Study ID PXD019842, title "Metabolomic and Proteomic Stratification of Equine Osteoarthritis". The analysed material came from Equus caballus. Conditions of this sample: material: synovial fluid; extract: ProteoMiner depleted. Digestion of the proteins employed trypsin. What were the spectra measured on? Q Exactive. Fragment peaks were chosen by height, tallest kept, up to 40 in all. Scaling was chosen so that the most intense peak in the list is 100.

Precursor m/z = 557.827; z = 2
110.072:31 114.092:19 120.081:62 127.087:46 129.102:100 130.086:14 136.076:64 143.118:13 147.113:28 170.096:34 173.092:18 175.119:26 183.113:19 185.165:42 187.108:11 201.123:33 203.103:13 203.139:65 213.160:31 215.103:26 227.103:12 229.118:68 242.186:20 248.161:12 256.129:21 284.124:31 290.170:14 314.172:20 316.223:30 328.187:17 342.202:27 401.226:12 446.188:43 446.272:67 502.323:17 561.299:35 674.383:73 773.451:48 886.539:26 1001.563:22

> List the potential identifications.
IDIVIDALSR
Confidence: confident

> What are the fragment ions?
175.119 -> y1; 201.123 -> a2; 229.118 -> b2; 328.187 -> internal DIV; 342.202 -> b3; 446.272 -> y4; 561.299 -> y5; 674.383 -> y6; 773.451 -> y7; 886.539 -> y8; 1001.563 -> y9

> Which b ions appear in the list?
b2 and b3.

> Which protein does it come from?
Corticosteroid-binding globulin (SERPINA6, F7DRS2), residues 272 to 281.

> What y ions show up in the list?
y1, y4, y5, y6, y7, y8 and y9.